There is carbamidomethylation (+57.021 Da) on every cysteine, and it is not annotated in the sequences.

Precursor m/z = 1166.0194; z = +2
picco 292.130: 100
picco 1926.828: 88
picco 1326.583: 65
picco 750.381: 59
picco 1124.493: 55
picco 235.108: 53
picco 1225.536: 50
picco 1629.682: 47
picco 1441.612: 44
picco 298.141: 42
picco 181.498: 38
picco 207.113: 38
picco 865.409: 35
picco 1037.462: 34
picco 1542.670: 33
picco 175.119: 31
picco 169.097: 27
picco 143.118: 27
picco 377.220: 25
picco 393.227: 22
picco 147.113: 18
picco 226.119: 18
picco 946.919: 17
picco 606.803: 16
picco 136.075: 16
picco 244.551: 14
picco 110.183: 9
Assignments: y1+ +R at 175.12; y3+ +AF at 393.23; y6+ +VEE at 750.38; y7+ +D at 865.41; y9+ +GD at 1037.46; y10+ +S at 1124.49; y11+ +T at 1225.54; y12+ +T at 1326.58; y13+ +D at 1441.61; y14+ +T at 1542.67; y15+ +S at 1629.68; y18+ +PAE at 1926.83; b2+ +AY at 235.11; b3+ +G at 292.13; a2+ at 207.11; int. PA at 169.10; int. PAE at 298.14; Imm-Y at 136.08
Shortlist:
1) AYGIPAESTDTTSGDDVEEAFR, very high, 99%
Calculated monoisotopic mass: 2330.0186 Da
From protein: Uncharacterized protein (TGME49_203290, S8GE72)
Residues: 142-163

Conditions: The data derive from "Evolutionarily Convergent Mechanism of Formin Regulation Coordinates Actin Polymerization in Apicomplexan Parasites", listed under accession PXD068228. Source organism: Toxoplasma gondii ME49. Sample conditions: strain: ME49; extract: in-gel tryptic digest. Peptides were generated by digestion with trypsin. Instrument: Orbitrap Eclipse.